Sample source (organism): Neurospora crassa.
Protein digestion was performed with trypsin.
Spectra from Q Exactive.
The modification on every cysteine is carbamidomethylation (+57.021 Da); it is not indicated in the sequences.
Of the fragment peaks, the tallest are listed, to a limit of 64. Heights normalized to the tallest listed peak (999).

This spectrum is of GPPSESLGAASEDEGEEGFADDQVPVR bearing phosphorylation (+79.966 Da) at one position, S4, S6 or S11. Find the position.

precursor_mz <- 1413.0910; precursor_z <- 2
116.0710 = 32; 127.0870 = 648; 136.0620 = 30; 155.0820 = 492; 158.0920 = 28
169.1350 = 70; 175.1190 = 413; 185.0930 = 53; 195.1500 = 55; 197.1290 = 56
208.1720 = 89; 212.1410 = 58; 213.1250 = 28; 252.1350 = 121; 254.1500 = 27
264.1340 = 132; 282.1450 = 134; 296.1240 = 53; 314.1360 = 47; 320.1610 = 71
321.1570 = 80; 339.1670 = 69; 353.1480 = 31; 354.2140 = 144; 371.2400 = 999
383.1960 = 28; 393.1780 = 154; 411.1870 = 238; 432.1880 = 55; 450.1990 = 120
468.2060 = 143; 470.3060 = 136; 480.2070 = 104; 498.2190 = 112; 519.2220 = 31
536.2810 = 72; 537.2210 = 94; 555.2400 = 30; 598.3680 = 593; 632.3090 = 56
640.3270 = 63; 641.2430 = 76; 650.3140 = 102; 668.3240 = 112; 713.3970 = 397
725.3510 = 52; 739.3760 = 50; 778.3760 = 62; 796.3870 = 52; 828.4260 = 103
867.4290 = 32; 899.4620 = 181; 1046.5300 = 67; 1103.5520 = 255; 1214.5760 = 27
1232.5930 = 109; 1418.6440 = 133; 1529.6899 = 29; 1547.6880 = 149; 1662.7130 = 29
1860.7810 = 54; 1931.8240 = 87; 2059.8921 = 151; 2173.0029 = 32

S11 accounts for b7 at 668.3240, b8 at 725.3510 and b9 at 796.3870, which S6 cannot do. Modification at S11 explains b4 at 339.1670, b5 at 468.2060 and b7 at 668.3240; modification at S4 does not. The site is S11, and the peptide is written GPPSESLGAAS[Phospho]EDEGEEGFADDQVPVR.

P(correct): 0.99
Peak annotations:
m/z 371.2400: y3
m/z 127.0870: a2
m/z 598.3680: y5
m/z 155.0820: b2
m/z 175.1190: y1
m/z 713.3970: y6
m/z 1103.5520: y10
m/z 411.1870: internal PPSE
m/z 899.4620: y8
m/z 2059.8921: y20-98
m/z 1547.6880: y14
m/z 354.2140: y3-17
m/z 468.2060: b5
m/z 470.3060: y4
m/z 282.1450: internal PPS
m/z 1418.6440: y13
m/z 264.1340: internal PPS-18
m/z 252.1350: b3
m/z 450.1990: b5-18
m/z 498.2190: internal PPSES
m/z 668.3240: b7
m/z 1232.5930: y11
m/z 828.4260: y7
m/z 650.3140: b7-18
m/z 1931.8240: y18-98
m/z 321.1570: b4-18
m/z 169.1350: internal VP-28
m/z 339.1670: b4
m/z 1046.5300: y9
m/z 640.3270: a7
m/z 778.3760: b9-18
m/z 197.1290: internal VP
m/z 1860.7810: y17-98
m/z 185.0930: internal PS
m/z 296.1240: internal PSE-18
m/z 796.3870: b9
m/z 725.3510: b8
m/z 314.1360: internal PSE
m/z 2173.0029: y21-98
m/z 867.4290: b10
m/z 555.2400: b6
m/z 1529.6899: y14-18
m/z 1662.7130: y15
m/z 158.0920: y1-17
m/z 1214.5760: y11-18